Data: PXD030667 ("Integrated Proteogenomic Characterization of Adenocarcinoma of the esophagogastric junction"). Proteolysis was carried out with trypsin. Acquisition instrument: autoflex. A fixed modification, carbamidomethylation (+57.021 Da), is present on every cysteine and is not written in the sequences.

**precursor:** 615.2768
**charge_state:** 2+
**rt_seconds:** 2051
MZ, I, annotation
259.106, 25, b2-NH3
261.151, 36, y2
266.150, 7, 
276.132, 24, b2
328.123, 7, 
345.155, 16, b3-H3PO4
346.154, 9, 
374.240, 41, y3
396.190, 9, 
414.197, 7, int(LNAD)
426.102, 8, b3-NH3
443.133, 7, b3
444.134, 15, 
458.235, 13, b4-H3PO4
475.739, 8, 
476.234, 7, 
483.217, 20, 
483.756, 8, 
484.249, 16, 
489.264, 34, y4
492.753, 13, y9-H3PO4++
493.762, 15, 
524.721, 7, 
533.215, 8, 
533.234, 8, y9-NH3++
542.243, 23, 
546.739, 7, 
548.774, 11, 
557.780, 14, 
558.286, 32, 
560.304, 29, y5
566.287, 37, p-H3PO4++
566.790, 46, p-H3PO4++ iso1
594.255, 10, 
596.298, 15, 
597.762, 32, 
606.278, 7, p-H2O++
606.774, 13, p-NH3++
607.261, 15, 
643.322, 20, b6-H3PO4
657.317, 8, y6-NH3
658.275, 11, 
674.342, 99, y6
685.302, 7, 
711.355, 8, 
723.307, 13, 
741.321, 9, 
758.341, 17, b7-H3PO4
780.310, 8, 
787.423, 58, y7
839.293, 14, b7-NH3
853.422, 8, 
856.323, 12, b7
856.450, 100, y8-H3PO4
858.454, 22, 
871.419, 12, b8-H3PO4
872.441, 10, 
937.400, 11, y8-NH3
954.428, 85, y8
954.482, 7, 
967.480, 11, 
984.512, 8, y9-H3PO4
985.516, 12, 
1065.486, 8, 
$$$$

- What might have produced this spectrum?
  FQS[Phospho]LNADINK, high

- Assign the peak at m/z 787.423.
  m/z 787.423 is assigned as y7, that is, the last 7 residues (LNADINK), charge 1+.